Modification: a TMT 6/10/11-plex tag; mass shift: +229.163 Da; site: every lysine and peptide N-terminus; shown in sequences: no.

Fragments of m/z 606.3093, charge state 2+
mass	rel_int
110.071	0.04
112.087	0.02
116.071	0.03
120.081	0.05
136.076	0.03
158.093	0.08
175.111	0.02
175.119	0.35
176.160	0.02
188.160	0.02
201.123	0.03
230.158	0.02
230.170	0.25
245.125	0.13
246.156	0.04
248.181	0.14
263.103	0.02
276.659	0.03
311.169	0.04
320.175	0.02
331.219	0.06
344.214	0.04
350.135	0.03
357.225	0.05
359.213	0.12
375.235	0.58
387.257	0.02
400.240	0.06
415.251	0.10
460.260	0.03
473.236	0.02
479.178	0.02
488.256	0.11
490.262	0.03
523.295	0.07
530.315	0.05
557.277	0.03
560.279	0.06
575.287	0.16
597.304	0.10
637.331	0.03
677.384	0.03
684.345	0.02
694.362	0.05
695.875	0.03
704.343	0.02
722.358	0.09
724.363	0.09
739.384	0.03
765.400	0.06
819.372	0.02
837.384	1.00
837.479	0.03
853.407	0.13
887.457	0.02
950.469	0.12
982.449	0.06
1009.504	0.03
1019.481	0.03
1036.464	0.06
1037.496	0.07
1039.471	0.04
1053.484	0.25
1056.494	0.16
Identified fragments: 175.119: y1+, 375.235: y3+, 490.262: y4+, 637.331: y5+, 724.363: y6+, 853.407: y7+, 359.213: b1+, 488.256: b2+, 575.287: b3+, 722.358: b4+, 837.384: b5+, 950.469: b6+, 1037.496: b7+, 158.093: y1-NH3+, 245.125: y2-NH3+, 357.225: y3-H2O+, 473.236: y4-NH3+, 557.277: b3-H2O+, 704.343: b4-H2O+, 819.372: b5-H2O+, 1019.481: b7-H2O+, 331.219: a1+, 460.260: a2+, 694.362: a4+, 1009.504: a7+, 597.304: precursor-H2O++, 201.123: int IS, 263.103: int FD, 350.135: int SFD, 479.178: int ESFD, 112.087: imm R-NH3, 120.081: imm F, 230.170: tag ion
Proposed sequence: EESFDISR
Probability correct: 0.99
Could also be: nothing close
Chemical formula: C49[13C]4H83N12[15N]O19; Calculated mass: 1210.6033 Da; Mass error: +0.6 ppm; Explained intensity: 71%; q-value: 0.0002; Neutral mass: 1210.604 Da; Order not shown by the fragments: none

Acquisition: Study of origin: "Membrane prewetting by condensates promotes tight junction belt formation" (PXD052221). Derived from Canis lupus familiaris. Experimental condition: strain: MDCK-II. The peptides come from proteins digested with trypsin. Data acquired on Orbitrap Fusion Lumos.